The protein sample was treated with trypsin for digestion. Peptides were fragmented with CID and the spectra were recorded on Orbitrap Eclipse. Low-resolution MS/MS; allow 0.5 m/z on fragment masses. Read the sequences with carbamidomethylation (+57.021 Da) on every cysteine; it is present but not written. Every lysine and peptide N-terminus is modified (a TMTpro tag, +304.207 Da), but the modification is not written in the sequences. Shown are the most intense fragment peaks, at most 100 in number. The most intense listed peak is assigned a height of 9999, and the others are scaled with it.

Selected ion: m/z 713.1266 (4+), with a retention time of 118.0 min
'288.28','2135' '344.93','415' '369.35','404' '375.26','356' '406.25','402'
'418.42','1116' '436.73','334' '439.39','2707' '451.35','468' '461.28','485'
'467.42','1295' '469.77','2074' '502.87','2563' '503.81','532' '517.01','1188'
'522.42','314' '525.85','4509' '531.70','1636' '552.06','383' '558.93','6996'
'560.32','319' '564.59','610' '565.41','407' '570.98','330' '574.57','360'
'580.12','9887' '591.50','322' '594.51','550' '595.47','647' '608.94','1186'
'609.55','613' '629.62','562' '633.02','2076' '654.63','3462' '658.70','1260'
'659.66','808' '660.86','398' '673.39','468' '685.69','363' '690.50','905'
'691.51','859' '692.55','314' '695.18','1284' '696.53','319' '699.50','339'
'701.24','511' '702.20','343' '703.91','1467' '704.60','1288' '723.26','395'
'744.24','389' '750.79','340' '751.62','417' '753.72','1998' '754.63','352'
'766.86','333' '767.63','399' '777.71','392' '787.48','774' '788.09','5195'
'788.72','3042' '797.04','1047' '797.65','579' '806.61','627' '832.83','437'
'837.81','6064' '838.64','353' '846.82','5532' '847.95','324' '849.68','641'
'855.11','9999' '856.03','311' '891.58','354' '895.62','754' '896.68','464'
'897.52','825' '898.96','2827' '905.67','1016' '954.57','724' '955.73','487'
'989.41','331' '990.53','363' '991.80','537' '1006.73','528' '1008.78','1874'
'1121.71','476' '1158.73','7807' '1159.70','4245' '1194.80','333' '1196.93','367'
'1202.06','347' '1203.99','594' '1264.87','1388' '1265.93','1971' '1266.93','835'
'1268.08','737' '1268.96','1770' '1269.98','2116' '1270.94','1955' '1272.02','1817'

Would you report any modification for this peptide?
No, there is none to report.

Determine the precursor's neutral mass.
2848.477 Da; that is (m/z − 1.00728) times 4.

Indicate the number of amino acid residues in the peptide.
19 residues long.

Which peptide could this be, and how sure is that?
KPVVDCVVSVPCFYTDAER [very strong, 99%]

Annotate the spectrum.
y3 = 375.26, b3(2+) = 467.42, b4(2+) = 517.01, y9(2+) = 580.12, b6(2+) = 654.63, b7(2+) = 703.91, b8(2+) = 753.72, b9-H2O(2+) = 788.09, b9(2+) = 797.04, a2 = 806.61, b10(2+) = 846.82, a3 = 905.67, y17(2+) = 1008.78, y9 = 1158.73, y9 13C = 1159.70, b17-H2O(2+) = 1264.87